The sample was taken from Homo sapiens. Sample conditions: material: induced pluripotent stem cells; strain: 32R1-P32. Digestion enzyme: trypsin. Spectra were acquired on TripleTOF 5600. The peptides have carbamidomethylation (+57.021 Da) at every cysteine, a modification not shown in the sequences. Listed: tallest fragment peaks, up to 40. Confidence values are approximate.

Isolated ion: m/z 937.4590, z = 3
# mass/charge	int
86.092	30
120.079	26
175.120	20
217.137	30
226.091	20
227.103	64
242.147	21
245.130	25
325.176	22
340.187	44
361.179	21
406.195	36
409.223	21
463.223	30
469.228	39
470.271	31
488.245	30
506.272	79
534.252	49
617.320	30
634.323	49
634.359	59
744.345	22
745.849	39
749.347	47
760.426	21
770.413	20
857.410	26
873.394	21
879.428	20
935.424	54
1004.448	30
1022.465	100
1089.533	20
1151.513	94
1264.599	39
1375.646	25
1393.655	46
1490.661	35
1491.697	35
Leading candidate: AGIYEILNELGFPELESGEDQPFSR [99%]
Modifications: none
Molecular formula: C126H188N30O43
Precursor mass error: +3.7 ppm
Cleavages seen: 13 of 24
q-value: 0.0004
Protein's organism: Homo sapiens
Observed mass: 2809.355 Da
Peaks accounted for: 120.079 -> imm F | 175.120 -> y1 | 227.103 -> internal PE | 242.147 -> b3 | 245.130 -> y4-NH3^2 | 340.187 -> internal PEL | 406.195 -> internal IYE | 409.223 -> y3 | 463.223 -> internal GIYE | 469.228 -> internal PELE | 506.272 -> y4 | 534.252 -> b5 | 634.323 -> y5 | 745.849 -> y13^2 | 749.347 -> y6 | 760.426 -> b7 | 935.424 -> y8 | 1004.448 -> y9-H2O | 1022.465 -> y9 | 1151.513 -> y10 | 1264.599 -> y11 | 1490.661 -> y13